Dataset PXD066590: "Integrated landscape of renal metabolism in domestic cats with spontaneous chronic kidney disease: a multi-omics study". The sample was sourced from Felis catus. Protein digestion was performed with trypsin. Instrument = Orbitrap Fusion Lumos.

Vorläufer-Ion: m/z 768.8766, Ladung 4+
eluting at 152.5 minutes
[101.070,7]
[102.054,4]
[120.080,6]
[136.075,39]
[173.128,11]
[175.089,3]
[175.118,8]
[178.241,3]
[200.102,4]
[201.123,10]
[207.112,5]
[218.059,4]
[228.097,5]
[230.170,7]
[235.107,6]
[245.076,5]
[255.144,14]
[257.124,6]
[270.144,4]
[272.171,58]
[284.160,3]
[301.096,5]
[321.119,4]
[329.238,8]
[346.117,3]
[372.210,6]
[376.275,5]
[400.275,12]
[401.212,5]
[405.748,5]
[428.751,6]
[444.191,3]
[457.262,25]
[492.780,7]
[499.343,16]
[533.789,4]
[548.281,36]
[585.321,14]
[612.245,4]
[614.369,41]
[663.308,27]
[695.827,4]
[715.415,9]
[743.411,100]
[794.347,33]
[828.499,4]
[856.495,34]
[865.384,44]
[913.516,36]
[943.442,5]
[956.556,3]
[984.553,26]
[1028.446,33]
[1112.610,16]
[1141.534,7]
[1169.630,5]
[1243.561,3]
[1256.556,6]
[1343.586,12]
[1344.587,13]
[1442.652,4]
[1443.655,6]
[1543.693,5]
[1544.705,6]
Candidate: [TMT6plex]-VAVDELGAQGC[Carbamidomethyl]TVTVSDLYAMDFEPR
Reliability: 99%
Close rivals: none in contention
Calculated monoisotopic mass: 3071.4783 Da | Cleavages seen: 23 of 25 | From protein: N-ribosyldihydronicotinamide:quinone dehydrogenase 2 (NQO2, A0ABI7XSZ0) | Taxon: Felis catus | Precursor neutral mass: 3071.477 Da | Order not shown by the fragments: C11-V13
Interpreted peaks:
[101.070,7] (imm. Q)
[102.054,4] (imm. E)
[120.080,6] (imm. F)
[136.075,39] (imm. Y)
[173.128,11] (int. TV-CO)
[175.089,3] (unknown)
[175.118,8] (y1)
[178.241,3] (unknown)
[200.102,4] (int. AQ)
[201.123,10] (int. TV)
[207.112,5] (int. YA-CO)
[218.059,4] (int. GC[Carbamidomethyl])
[228.097,5] (unknown)
[230.170,7] (intact tag)
[235.107,6] (int. YA)
[245.076,5] (int. DE)
[255.144,14] (y2-NH3)
[257.124,6] (int. GAQ)
[270.144,4] (unknown)
[272.171,58] (y2)
[284.160,3] (unknown)
[301.096,5] (unknown)
[321.119,4] (unknown)
[329.238,8] (b1)
[346.117,3] (int. QGC[Carbamidomethyl])
[372.210,6] (unknown)
[376.275,5] (unknown)
[400.275,12] (b2)
[401.212,5] (y3)
[405.748,5] (unknown)
[428.751,6] (unknown)
[444.191,3] (unknown)
[457.262,25] (unknown)
[492.780,7] (unknown)
[499.343,16] (b3)
[533.789,4] (unknown)
[548.281,36] (y4)
[585.321,14] (unknown)
[612.245,4] (unknown)
[614.369,41] (b4)
[663.308,27] (y5)
[695.827,4] (unknown)
[715.415,9] (a5)
[743.411,100] (b5)
[794.347,33] (y6)
[828.499,4] (a6)
[856.495,34] (b6)
[865.384,44] (y7)
[913.516,36] (b7)
[943.442,5] (unknown)
[956.556,3] (a8)
[984.553,26] (b8)
[1028.446,33] (y8)
[1112.610,16] (b9)
[1141.534,7] (y9)
[1169.630,5] (b10)
[1243.561,3] (unknown)
[1256.556,6] (y10)
[1343.586,12] (y11)
[1344.587,13] (y11 13C)
[1442.652,4] (y12)
[1443.655,6] (y12 13C)
[1543.693,5] (y13)
[1544.705,6] (y13 13C)